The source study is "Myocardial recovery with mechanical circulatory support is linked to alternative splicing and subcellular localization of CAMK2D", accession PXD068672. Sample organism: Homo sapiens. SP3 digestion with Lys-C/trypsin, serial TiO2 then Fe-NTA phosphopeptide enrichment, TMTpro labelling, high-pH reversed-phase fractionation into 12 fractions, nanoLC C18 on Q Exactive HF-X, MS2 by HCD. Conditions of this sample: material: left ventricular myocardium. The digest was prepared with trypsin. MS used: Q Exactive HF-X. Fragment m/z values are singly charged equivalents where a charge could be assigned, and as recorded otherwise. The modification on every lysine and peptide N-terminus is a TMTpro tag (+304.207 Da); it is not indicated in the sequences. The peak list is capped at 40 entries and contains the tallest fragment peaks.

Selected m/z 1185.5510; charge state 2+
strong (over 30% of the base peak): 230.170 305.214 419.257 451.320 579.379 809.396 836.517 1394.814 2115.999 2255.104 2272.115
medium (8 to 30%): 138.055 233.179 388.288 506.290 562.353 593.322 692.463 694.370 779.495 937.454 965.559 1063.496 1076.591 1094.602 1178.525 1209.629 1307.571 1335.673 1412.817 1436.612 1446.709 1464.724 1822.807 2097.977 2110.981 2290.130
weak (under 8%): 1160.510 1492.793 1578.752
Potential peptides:
- NSSTDQGS(ph)DEEGSLQK	confident
Chemical formula: C80[13C]14H155N22[15N]4O42P
Error: -0.3 ppm
Explained intensity: 57%
Cleavages seen: 14 of 15
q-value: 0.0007
Protein's organism: Homo sapiens
Precursor neutral mass: 2369.087 Da
Stretches of unproven order: G7-S8
Peaks accounted for:
* 809.396 = b5
* 451.320 = y1
* 579.379 = y2
* 836.517 = y5
* 305.214 = tag ion
* 419.257 = b1
* 1094.602 = y7
* 1178.525 = b9-H3PO4
* 937.454 = b6
* 506.290 = b2
* 692.463 = y3
* 593.322 = b3
* 1335.673 = y10-H3PO4
* 1076.591 = y7-H2O
* 965.559 = y6
* 694.370 = b4
* 779.495 = y4
* 1436.612 = b11-H3PO4
* 1063.496 = b8-H3PO4
* 1209.629 = y8
* 562.353 = y2-NH3
* 1307.571 = b10-H3PO4
* 1578.752 = y12-H3PO4